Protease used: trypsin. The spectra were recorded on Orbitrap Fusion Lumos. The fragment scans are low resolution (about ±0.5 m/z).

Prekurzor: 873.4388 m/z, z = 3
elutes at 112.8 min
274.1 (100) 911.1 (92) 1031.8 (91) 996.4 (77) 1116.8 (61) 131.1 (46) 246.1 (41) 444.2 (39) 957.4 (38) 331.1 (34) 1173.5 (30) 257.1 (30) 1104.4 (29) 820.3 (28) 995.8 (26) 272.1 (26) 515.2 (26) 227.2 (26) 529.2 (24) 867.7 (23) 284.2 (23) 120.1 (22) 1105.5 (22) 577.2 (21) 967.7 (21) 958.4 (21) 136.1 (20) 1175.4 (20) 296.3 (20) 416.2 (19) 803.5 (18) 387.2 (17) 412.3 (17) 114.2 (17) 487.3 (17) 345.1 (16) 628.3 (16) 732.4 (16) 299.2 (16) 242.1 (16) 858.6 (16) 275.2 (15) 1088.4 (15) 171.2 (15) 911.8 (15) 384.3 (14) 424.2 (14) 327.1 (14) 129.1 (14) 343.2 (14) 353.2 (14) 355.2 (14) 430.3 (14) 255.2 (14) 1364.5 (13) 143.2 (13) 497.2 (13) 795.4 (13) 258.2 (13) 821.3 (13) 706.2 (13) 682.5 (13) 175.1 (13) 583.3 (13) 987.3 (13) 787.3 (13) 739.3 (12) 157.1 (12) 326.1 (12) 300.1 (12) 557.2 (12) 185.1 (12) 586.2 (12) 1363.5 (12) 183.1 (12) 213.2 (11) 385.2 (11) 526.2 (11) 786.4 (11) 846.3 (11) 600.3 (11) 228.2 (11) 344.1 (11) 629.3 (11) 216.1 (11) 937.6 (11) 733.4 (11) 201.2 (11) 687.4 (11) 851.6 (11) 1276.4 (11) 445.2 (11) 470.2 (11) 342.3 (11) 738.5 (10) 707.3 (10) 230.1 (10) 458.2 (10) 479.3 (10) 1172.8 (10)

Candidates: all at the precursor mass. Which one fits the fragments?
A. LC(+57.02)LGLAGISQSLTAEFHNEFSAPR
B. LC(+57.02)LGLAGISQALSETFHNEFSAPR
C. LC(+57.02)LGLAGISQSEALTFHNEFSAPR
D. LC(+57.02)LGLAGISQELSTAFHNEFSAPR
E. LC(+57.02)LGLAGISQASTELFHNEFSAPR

LC(+57.02)LGLAGISQELSTAFHNEFSAPR (D). A count of matched b and y ions gives 25 for A, 25 for B, 25 for C, 30 for D and 25 for E.

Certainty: 0.99
Annotated peaks: 175.1 y1, 272.1 y2, 343.2 y3, 430.3 y4, 577.2 y5, 706.2 y6, 820.3 y7, 957.4 y8, 479.3 y8^2, 1104.4 y9, 1175.4 y10, 1363.5 y12, 682.5 y12^2, 803.5 y14^2, 911.1 y16^2, 967.7 y17^2, 996.4 y18^2, 1031.8 y19^2, 1116.8 y21^2, 1173.5 y22^2, 274.1 b2, 387.2 b3, 444.2 b4, 557.2 b5, 246.1 a2, 416.2 a4, 529.2 a5, 600.3 a6, 628.3 b6 or b12^2, 120.1 F immonium, 445.2 b4 isotope, 821.3 y7 isotope, 958.4 y8 isotope, 1105.5 y9 isotope